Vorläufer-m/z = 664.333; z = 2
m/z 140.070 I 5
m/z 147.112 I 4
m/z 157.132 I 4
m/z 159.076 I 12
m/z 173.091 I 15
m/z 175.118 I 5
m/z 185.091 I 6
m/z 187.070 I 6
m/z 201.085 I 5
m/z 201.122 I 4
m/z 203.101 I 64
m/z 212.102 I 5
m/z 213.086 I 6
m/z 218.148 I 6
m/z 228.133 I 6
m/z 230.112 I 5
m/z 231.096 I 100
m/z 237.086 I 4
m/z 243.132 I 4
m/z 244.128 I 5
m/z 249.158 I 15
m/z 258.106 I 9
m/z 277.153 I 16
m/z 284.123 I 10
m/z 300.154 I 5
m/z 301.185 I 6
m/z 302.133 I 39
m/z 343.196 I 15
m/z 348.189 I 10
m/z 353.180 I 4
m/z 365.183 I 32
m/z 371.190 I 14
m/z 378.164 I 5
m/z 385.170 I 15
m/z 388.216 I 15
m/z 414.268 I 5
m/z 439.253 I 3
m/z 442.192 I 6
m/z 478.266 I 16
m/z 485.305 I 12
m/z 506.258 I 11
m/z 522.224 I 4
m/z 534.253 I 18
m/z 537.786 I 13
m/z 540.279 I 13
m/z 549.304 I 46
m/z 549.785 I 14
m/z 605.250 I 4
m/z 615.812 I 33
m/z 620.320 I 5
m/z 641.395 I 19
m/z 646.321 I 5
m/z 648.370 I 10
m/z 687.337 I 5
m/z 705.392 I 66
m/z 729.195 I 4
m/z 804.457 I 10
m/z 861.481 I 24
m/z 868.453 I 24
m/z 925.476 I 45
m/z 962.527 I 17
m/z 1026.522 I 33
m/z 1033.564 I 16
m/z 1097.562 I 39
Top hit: TEATGYGAVLFAQ
Chance of being right: 99%
Calculated monoisotopic mass: 1326.6456 Da | Share of listed intensity explained: 56% | Bond coverage: 8 of 12
Ions assigned:
internal-TG	159.076
internal-AT	173.091
y2-NH3	201.085
a2	203.101
internal-ATG-H2O	212.102
b2-H2O	213.086
internal-GAV	228.133
internal-ATG	230.112
b2	231.096
b3-H2O	284.123
b3	302.133
y3	365.183
b4-H2O	385.170
b5-H2O	442.192
y4	478.266
b6-H2O	605.250
y6	648.370
y7	705.392
y8	868.453
y9	925.476
y10	1026.522
y11	1097.562

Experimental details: Recorded for this sample: organism: Homo sapiens; material: dental calculus. The digestion used trypsin. The fragmentation method was HCD, and the measurements were made on Q Exactive HF.